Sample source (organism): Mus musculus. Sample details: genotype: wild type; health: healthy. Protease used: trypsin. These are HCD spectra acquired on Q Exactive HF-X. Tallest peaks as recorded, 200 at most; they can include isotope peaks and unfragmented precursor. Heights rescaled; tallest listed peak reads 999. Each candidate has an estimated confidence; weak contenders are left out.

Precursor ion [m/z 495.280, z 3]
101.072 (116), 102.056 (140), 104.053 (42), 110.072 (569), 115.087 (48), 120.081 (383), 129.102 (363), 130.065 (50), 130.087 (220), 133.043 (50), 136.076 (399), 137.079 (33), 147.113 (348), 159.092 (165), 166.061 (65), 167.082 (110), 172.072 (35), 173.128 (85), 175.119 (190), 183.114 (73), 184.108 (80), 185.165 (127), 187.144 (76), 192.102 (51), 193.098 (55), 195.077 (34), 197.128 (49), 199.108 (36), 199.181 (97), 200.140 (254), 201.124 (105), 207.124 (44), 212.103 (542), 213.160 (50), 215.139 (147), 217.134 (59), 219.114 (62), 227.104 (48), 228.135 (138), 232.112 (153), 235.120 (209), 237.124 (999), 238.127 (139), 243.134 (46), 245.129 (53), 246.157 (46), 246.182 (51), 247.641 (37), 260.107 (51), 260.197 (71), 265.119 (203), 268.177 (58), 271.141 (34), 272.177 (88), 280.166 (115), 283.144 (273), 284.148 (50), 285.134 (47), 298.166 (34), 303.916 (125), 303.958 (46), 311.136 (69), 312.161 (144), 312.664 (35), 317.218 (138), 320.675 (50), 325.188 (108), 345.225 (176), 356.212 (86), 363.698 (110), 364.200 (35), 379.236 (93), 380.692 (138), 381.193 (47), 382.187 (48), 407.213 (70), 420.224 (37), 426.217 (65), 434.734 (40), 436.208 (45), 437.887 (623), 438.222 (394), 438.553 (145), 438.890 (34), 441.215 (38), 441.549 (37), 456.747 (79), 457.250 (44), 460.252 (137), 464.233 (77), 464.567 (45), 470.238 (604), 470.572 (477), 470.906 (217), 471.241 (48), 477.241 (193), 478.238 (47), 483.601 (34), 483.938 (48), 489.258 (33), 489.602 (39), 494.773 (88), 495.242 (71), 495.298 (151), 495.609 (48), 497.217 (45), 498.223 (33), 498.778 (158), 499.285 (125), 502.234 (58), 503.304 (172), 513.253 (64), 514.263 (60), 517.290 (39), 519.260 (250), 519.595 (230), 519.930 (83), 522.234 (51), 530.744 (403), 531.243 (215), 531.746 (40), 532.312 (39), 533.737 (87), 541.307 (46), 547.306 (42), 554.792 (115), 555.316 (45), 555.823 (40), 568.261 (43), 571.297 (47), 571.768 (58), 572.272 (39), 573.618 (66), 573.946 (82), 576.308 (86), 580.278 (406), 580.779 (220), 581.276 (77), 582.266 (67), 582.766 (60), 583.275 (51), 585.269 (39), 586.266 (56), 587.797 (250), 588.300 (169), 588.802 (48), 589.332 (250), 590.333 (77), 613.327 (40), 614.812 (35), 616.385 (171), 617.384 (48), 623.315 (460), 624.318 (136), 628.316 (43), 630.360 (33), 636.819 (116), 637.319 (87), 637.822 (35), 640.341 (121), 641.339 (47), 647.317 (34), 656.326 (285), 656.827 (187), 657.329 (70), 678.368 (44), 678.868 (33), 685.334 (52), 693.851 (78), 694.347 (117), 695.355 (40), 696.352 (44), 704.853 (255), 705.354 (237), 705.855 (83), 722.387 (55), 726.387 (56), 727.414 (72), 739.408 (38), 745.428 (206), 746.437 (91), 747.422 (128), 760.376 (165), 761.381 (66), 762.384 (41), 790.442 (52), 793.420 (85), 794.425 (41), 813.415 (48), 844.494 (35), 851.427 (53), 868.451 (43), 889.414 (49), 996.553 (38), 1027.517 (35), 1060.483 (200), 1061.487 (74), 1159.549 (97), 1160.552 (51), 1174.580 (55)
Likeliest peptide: KRPEEVELWGLK
Est. probability: 99%
Close rivals: none
Modified residues: none
Elemental formula: C68H110N18O19
Calculated mass: 1482.8195 Da
Explained intensity: 15%
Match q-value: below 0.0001
Protein match: Kunitz-type protease inhibitor 1 (Spint1, Q9R097)
Observed mass: 1482.818 Da
Order taken from the database: R2-E5, L8-W9
Peak assignments: 102.056 = immonium E; 129.102 = y1-H2O; 130.087 = y1-NH3; 147.113 = y1; 159.092 = immonium W; 247.641 = b4-NH3(2+); 260.197 = y2; 268.177 = b2-NH3; 312.161 = b5-NH3(2+); 312.664 = b5-NH3(2+) 13C; 317.218 = y3; 320.675 = b5(2+); 426.217 = b7-NH3(2+); 434.734 = b7(2+); 489.602 = precursor-NH3(3+); 616.385 = y5; 617.384 = y5 13C; 623.315 = b5-NH3; 624.318 = b5-NH3 13C; 640.341 = b5; 641.339 = b5 13C; 678.368 = y11(2+); 678.868 = y11(2+) 13C; 722.387 = b6-NH3; 727.414 = y6-H2O; 739.408 = b6; 745.428 = y6; 746.437 = y6 13C; 844.494 = y7; 851.427 = b7-NH3; 868.451 = b7